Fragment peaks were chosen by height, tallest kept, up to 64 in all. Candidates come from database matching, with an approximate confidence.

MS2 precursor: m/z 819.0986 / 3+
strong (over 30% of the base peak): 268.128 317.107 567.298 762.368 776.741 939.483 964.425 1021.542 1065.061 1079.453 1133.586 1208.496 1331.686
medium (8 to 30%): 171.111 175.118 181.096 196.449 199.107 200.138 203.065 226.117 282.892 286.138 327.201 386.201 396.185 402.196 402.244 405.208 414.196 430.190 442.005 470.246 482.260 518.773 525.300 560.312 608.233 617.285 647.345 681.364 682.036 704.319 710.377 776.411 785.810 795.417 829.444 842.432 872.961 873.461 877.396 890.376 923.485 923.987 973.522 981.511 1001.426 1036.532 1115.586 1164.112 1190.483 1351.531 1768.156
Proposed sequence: GAPTSPVTSPTKPTPPPPKPDTER, very high
Modified residues: none | Formula: C108H175N29O36 | Explained intensity: 59% | Backbone bonds with an ion: 15 of 23 | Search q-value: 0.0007 | Protein match: Zinc finger protein 185 with LIM domain (znf185, A0A671VRK1) | Protein positions: 54-77 | Precursor neutral mass: 2454.274 Da | Order not fixed by the main ion series: G1-A2, P6-V7, P10-K12, P13-T14, P18-K19, P20-D21, T22-E23
Ion assignments: 171.111 = internal PT-CO, 175.118 = y1, 181.096 = internal PT-H2O, 199.107 = internal PT, 226.117 = b3, 268.128 = internal PTS-H2O, 286.138 = internal PTS, 327.201 = internal PTK, 386.201 = a5, 396.185 = b5-H2O, 405.208 = y3, 414.196 = b5, 470.246 = y8++, 482.260 = internal PTSPV, 518.773 = y9++, 525.300 = internal PTKPT, 567.298 = y10++, 617.285 = y5, 710.377 = b15++, 776.411 = y22+++, 776.741 = y22+++ isotope, 829.444 = y15++, 842.432 = y7, 872.961 = y16++, 873.461 = y16++ isotope, 923.485 = y17++, 923.987 = y17++ isotope, 939.483 = y8, 1021.542 = y19++, 1036.532 = y9, 1065.061 = y20++, 1115.586 = y21++, 1133.586 = y10, 1164.112 = y22++, 1331.686 = y12

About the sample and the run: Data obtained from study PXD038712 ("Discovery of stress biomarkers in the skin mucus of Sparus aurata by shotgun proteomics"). The sample originates from Sparus aurata. The sample: material: skin mucus; treatment: hypoxia. Proteins were proteolysed with trypsin. Recorded on Q Exactive.